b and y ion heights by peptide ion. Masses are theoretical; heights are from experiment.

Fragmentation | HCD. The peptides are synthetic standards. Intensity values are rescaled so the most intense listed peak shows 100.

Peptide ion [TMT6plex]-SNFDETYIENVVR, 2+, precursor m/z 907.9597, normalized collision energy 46
175.119 / 100% "y1", 274.187 / 17% "y2", 317.202 / 42% "b1", 373.256 / 11% "y3", 431.245 / 40% "b2"
487.299 / 31% "y4", 578.314 / 27% "b3", 616.341 / 6% "y5", 693.341 / 98% "b4", 729.425 / 6% "y6"
822.383 / 63% "b5", 892.489 / 5% "y7", 923.431 / 49% "b6", 993.536 / 6% "y8", 1086.494 / 18% "b7"
1122.579 / 10% "y9", 1199.578 / 2% "b8", 1237.606 / 2% "y10"

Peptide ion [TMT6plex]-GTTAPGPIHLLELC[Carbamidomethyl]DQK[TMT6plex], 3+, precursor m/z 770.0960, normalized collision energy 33
287.192 / 1% "b1", 376.276 / 11% "y1", 388.239 / 1% "b2", 489.287 / 4% "b3", 504.334 / 27% "y2"
531.301 / 100% "b9 2+", 560.324 / 30% "b4", 587.843 / 50% "b10 2+", 619.361 / 13% "y3", 644.385 / 24% "b11 2+"
657.377 / 1% "b5", 692.876 / 12% "y9 2+", 708.906 / 39% "b12 2+", 714.398 / 20% "b6", 765.448 / 10% "b13 2+"
779.392 / 30% "y4", 811.451 / 1% "b7", 845.463 / 2% "b14 2+", 874.982 / 4% "y13 2+", 892.476 / 23% "y5"
902.977 / 5% "b15 2+", 924.535 / 41% "b8", 967.006 / 1% "b16 2+", 1021.519 / 22% "y6", 1061.594 / 2% "b9"
1134.603 / 26% "y7", 1247.687 / 12% "y8", 1384.746 / 3% "y9"

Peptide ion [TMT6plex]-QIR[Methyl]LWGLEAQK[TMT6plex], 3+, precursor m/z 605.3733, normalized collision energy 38
252.671 / 5% "y2 2+", 288.189 / 4% "y3 2+", 321.218 / 21% "b3 2+", 358.229 / 31% "b1", 376.276 / 88% "y1"
377.760 / 4% "b4 2+", 470.800 / 12% "b5 2+", 471.313 / 23% "b2", 499.311 / 15% "b6 2+", 504.334 / 58% "y2"
555.853 / 17% "b7 2+", 575.371 / 100% "y3", 620.374 / 59% "b8 2+", 641.430 / 4% "b3", 655.893 / 18% "b9 2+"
704.414 / 53% "y4", 719.922 / 19% "b10 2+", 728.945 / 30% "y10 2+", 817.498 / 10% "y5", 874.520 / 38% "y6"
940.593 / 4% "b5", 997.614 / 5% "b6", 1060.599 / 13% "y7", 1110.698 / 3% "b7", 1173.683 / 7% "y8"
1239.741 / 10% "b8", 1310.778 / 6% "b9", 1438.837 / 4% "b10"

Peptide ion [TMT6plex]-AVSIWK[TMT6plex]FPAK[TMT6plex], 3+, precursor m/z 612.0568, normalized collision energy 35
272.686 / 6% "y3 2+", 301.207 / 48% "b1", 346.221 / 1% "y4 2+", 376.276 / 36% "y1", 400.276 / 31% "b2"
447.313 / 9% "y2", 487.308 / 24% "b3", 524.850 / 20% "y5 2+", 544.366 / 100% "y3", 572.368 / 81% "b6 2+"
600.392 / 19% "b4", 617.889 / 25% "y6 2+", 645.902 / 49% "b7 2+", 674.431 / 7% "y7 2+", 691.434 / 30% "y4"
694.429 / 1% "b8 2+", 717.947 / 18% "y8 2+", 729.947 / 5% "b9 2+", 767.482 / 15% "y9 2+", 786.471 / 6% "b5"
1048.692 / 2% "y5", 1143.729 / 1% "b6"

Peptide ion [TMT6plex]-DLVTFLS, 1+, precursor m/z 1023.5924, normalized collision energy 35
219.134 / 1% "y2", 345.197 / 33% "b1", 458.281 / 65% "b2", 557.350 / 100% "b3", 658.397 / 71% "b4"
805.466 / 74% "b5", 918.550 / 51% "b6"

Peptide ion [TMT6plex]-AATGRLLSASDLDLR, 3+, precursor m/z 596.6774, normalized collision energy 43
175.119 / 56% "y1", 288.203 / 100% "y2", 301.207 / 10% "b1", 343.711 / 14% "b5 2+", 372.244 / 11% "b2"
400.253 / 2% "b6 2+", 403.230 / 3% "y3", 456.795 / 3% "b7 2+", 473.292 / 8% "b3", 500.311 / 3% "b8 2+"
516.314 / 19% "y4", 530.314 / 6% "b4", 535.830 / 3% "b9 2+", 579.346 / 4% "b10 2+", 631.341 / 2% "y5"
636.859 / 39% "b11 2+", 658.370 / 1% "y12 2+", 693.401 / 3% "b12 2+", 718.373 / 5% "y6", 750.915 / 19% "b13 2+"
789.410 / 5% "y7", 807.457 / 2% "b14 2+", 876.442 / 10% "y8", 989.526 / 5% "y9", 1102.610 / 2% "y10"
1272.711 / 1% "b11"

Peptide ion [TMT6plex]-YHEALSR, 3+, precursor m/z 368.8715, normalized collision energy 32
175.119 / 31% "y1", 188.121 / 2% "y3 2+", 262.151 / 34% "y2", 265.650 / 51% "b2 2+", 330.171 / 38% "b3 2+"
356.690 / 10% "y6 2+", 365.690 / 16% "b4 2+", 375.235 / 46% "y3", 393.234 / 100% "b1", 446.272 / 80% "y4"
465.748 / 1% "b6 2+", 530.292 / 59% "b2", 575.315 / 45% "y5", 659.335 / 4% "b3", 712.374 / 2% "y6"
730.372 / 3% "b4"

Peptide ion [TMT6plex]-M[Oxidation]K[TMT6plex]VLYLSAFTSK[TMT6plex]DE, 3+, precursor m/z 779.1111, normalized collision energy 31
417.270 / 33% "b3 2+", 473.812 / 67% "b4 2+", 555.343 / 100% "b5 2+", 611.885 / 100% "b6 2+", 620.345 / 17% "y3"
655.401 / 83% "b7 2+", 690.920 / 83% "b8 2+", 707.377 / 67% "y4", 764.454 / 67% "b9 2+", 808.425 / 100% "y5"
814.978 / 33% "b10 2+", 955.493 / 67% "y6", 1026.531 / 33% "y7", 1113.562 / 50% "y8", 1226.647 / 17% "y9"

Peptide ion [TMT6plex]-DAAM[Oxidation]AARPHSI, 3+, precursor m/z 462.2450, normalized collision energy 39
110.071 / 27% "immonium H", 132.102 / 21% "y1", 219.134 / 28% "y2", 345.197 / 27% "b1", 356.193 / 4% "y3"
376.214 / 2% "y7 2+", 416.234 / 62% "b2", 453.246 / 8% "y4", 466.745 / 11% "b7 2+", 487.271 / 100% "b3"
515.271 / 9% "b8 2+", 583.801 / 14% "b9 2+", 609.347 / 5% "y5", 627.317 / 2% "b10 2+", 634.307 / 8% "b4"
680.384 / 12% "y6", 705.344 / 2% "b5", 751.421 / 15% "y7", 776.381 / 1% "b6"

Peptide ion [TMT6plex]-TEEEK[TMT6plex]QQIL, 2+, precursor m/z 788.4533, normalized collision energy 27
331.218 / 5% "b1", 373.245 / 1% "y3", 460.260 / 7% "b2", 538.305 / 6% "b5 2+", 589.303 / 5% "b3"
602.335 / 11% "b6 2+", 666.364 / 54% "b7 2+", 718.346 / 6% "b4", 722.906 / 100% "b8 2+", 858.561 / 6% "y5"
987.604 / 4% "y6", 1075.604 / 1% "b5", 1116.646 / 3% "y7", 1203.662 / 1% "b6", 1245.689 / 3% "y8"

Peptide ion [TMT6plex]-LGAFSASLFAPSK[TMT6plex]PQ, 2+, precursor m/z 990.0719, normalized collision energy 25
244.129 / 9% "y2", 343.254 / 12% "b1", 400.276 / 6% "b2", 471.313 / 12% "b3", 618.381 / 15% "b4"
705.413 / 12% "b5", 776.450 / 9% "b6", 785.472 / 45% "y5", 856.509 / 21% "y6", 863.482 / 15% "b7"
868.511 / 100% "b13 2+", 917.037 / 9% "b14 2+", 976.567 / 15% "b8", 1003.577 / 18% "y7", 1116.661 / 9% "y8"
1123.635 / 18% "b9", 1194.672 / 27% "b10", 1203.693 / 9% "y9", 1274.731 / 6% "y10", 1361.763 / 12% "y11"

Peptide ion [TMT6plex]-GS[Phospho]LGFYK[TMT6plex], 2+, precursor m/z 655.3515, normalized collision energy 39
287.192 / 74% "b1", 376.276 / 100% "y1", 454.190 / 14% "b2", 539.339 / 69% "y2", 624.296 / 7% "b4"
686.407 / 25% "y3", 743.429 / 62% "y4", 771.364 / 5% "b5", 856.513 / 32% "y5"